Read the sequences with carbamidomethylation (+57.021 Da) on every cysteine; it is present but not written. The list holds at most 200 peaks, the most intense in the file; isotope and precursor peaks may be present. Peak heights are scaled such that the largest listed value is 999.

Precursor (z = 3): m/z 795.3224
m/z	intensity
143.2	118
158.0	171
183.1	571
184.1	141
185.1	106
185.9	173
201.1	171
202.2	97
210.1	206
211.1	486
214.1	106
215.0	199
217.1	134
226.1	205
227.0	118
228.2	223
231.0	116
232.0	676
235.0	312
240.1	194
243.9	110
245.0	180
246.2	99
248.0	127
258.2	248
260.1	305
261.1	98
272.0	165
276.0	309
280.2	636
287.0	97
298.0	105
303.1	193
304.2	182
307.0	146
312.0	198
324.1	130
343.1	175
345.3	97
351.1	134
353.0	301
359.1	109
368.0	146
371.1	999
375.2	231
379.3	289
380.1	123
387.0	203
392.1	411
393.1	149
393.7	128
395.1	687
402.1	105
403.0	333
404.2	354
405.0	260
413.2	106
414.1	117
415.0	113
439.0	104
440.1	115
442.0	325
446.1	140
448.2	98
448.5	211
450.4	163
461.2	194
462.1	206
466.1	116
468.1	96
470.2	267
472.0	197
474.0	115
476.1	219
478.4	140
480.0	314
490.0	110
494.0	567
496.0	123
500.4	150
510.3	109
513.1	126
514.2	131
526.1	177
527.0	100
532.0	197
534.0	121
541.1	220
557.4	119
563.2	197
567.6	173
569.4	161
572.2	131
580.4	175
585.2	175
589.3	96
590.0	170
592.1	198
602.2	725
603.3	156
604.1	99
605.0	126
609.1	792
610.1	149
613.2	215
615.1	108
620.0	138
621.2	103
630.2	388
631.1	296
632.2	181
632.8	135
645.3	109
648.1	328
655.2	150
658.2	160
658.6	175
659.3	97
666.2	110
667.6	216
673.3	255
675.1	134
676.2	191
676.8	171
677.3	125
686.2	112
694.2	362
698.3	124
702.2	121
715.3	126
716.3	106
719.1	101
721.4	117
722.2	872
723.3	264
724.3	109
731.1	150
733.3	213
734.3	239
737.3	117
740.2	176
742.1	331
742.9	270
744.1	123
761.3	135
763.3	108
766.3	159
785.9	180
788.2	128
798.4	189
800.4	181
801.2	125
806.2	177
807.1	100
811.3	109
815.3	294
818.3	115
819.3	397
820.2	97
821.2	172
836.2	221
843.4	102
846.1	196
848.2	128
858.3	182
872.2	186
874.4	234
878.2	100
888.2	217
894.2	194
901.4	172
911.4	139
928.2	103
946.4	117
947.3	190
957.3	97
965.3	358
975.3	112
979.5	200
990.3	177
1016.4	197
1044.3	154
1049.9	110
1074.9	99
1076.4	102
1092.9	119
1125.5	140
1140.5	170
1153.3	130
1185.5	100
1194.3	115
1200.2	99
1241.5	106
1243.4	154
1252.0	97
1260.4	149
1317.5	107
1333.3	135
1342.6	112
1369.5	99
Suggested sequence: M(ox)SCVDINECDEAEAAAPLCVN - 99%
PTMs: oxidation on M1 | Molecular formula: C93H150N26O39S4 | Monoisotopic mass: 2382.9436 Da | Cleavages seen: 12 of 20
Annotation: 722.2 is b6, 609.1 is b5, 602.2 is y5, 395.1 is b3, 232.0 is y2, 494.0 is b4, 392.1 is y3, 965.3 is b8, 235.0 is b2, 815.3 is y8, 723.3 is b6 13C, 673.3 is y6, 836.2 is b7, 476.1 is b4-H2O, 947.3 is b8-H2O, 603.3 is y5 13C, 655.2 is y6-H2O, 610.1 is b5 13C, 393.1 is y3 13C

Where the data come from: Digestion was done with trypsin. Precursor fragmentation: HCD. Low-resolution MS/MS; allow 0.5 m/z on fragment masses.